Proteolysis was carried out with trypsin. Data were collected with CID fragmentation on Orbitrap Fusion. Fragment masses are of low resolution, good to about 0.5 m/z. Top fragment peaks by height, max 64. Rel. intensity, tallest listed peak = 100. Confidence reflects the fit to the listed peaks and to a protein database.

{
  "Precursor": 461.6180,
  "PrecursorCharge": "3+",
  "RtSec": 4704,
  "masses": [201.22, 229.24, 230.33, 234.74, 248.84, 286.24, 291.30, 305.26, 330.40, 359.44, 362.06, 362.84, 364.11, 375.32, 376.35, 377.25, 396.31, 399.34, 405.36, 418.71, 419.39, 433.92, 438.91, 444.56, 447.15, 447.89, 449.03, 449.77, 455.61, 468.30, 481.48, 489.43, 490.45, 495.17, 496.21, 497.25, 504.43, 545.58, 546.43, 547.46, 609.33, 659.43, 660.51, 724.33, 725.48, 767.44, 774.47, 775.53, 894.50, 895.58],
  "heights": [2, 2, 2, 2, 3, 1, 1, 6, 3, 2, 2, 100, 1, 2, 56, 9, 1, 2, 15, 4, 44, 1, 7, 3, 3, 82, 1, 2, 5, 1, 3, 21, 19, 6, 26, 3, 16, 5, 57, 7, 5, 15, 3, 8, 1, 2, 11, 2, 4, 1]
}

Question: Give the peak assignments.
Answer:
ion	m/z
b2²⁺	248.84
b3²⁺	305.26
y4²⁺	330.40
b4²⁺	362.84
y1	376.35
y1+i	377.25
b5²⁺	419.39
b6-H2O²⁺	438.91
y6²⁺	444.56
b6²⁺	447.89
precursor-H2O³⁺	455.61
y2	489.43
b2	496.21
b2+i	497.25
b7²⁺	504.43
y3	546.43
y3+i	547.46
b3	609.33
y4	659.43
y4+i	660.51
b4	724.33
b4+i	725.48
y5	774.47
y5+i	775.53
b6	894.50
b6+i	895.58

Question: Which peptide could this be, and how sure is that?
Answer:
* [TMT6plex]-EHIDLGIK[TMT6plex] (99%)

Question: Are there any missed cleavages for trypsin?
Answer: It has none.